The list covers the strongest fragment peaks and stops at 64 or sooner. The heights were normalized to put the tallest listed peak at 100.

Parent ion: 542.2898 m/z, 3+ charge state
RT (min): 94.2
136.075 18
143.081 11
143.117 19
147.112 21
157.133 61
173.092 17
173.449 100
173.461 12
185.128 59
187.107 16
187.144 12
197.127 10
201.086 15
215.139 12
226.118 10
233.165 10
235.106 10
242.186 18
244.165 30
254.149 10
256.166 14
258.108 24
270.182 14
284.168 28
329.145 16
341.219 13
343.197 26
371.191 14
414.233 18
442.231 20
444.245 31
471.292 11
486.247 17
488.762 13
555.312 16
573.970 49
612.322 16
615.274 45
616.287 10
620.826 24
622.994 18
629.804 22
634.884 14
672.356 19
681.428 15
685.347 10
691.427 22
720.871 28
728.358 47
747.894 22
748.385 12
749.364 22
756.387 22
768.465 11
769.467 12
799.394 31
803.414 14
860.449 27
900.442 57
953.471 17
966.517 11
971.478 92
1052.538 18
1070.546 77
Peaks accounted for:
971.478: y9
1070.546: y10
157.133: a2
185.128: b2
900.442: y8
728.358: y6
615.274: y5
799.394: y7
720.871: y14²⁺
284.168: y2
343.197: int. VATA
258.108: int. AEG
620.826: y12²⁺
756.387: y15²⁺
147.112: y1
442.231: b5
1052.538: y10-H2O
414.233: a5
173.092: int. AT
953.471: y9-H2O
486.247: y9²⁺
612.322: y12-NH3²⁺
329.145: int. AAEG
555.312: b6
201.086: int. AE
371.191: int. AEGI
256.166: b3
270.182: int. GIV
341.219: int. GIVA
187.144: int. LT-CO
215.139: int. LT
143.081: int. AA
197.127: int. LT-H2O
685.347: y13²⁺
Assignment: IAAEGIVATALTDDHK - 0.99
Formula: C70H117N19O25
Calculated mass: 1623.8468 Da
Mass error: +0.5 ppm
Cleavages seen: 13 of 15
Observed mass: 1623.848 Da
Order taken from the database: T12-D14

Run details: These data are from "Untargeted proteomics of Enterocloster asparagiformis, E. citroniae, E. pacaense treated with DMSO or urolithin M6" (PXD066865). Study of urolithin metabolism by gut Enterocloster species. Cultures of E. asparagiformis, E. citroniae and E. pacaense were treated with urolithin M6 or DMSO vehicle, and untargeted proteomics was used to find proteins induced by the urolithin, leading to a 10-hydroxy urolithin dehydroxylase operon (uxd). Sample details: material: cell lysate; treatment: vehicle (DMSO); time: 4 h. Digestion: trypsin. Data were collected on Orbitrap Fusion.